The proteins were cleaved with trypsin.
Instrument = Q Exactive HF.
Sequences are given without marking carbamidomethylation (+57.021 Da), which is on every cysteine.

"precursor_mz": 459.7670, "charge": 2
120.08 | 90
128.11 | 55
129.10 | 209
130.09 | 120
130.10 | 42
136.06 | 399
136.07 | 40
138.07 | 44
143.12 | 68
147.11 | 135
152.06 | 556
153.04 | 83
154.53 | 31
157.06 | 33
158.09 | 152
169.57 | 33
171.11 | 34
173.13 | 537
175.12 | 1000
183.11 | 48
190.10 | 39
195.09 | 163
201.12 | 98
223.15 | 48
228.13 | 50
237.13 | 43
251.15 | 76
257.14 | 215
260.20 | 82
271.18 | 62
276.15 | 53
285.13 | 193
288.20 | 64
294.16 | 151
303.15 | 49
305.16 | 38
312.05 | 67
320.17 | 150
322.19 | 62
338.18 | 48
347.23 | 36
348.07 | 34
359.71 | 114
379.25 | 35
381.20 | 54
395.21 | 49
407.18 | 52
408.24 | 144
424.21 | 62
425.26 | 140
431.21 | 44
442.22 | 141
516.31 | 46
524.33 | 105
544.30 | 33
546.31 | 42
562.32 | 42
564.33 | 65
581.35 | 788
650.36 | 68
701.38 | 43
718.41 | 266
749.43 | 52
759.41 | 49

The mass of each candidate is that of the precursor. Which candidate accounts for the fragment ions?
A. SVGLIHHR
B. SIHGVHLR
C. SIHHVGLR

Choice B, SIHGVHLR.

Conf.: near certain
Marked peaks: 158.09: y1-NH3; 173.13: a2; 175.12: y1; 183.11: b2-H2O; 195.09: int HG; 201.12: b2; 223.15: int IH-CO; 237.13: int VH; 251.15: int IH; 271.18: y2-NH3; 288.20: y2; 294.16: int HGV; 320.17: b3-H2O; 338.18: b3; 359.71: y6²⁺; 395.21: b4; 408.24: y3-NH3; 425.26: y3; 431.21: int HGVH; 524.33: y4; 564.33: y5-NH3; 581.35: y5; 718.41: y6